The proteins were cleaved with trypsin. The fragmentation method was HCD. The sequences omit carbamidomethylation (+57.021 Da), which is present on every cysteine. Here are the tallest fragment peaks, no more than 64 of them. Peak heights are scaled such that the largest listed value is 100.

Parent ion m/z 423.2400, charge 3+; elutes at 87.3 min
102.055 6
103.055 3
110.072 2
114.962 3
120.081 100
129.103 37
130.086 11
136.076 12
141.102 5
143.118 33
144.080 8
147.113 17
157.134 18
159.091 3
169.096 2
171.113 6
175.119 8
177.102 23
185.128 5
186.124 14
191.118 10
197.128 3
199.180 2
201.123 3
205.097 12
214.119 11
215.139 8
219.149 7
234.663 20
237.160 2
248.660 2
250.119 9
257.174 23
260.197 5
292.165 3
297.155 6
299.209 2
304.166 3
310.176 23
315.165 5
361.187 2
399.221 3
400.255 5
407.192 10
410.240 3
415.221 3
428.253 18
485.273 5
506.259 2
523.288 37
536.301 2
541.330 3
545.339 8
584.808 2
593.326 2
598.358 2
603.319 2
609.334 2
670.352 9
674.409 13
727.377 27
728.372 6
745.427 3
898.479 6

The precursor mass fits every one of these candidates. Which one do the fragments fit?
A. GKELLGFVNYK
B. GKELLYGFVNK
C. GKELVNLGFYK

Candidate A, GKELLGFVNYK.

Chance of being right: 99%
Fragment ions:
102.055: immonium E
120.081: immonium F
129.103: y1-H2O
130.086: y1-NH3
136.076: immonium Y
143.118: int LG-CO
147.113: y1
169.096: b2-NH3
171.113: int LG
177.102: int GF-CO
186.124: b2
205.097: int GF
214.119: int VN
292.165: y2-H2O
297.155: b3-H2O
304.166: int GFV
310.176: y2
315.165: b3
361.187: int FVN
400.255: a4
407.192: y3-NH3
410.240: b4-H2O
428.253: b4
506.259: y4-NH3
523.288: y4
541.330: b5
598.358: b6
670.352: y5
727.377: y6
745.427: b7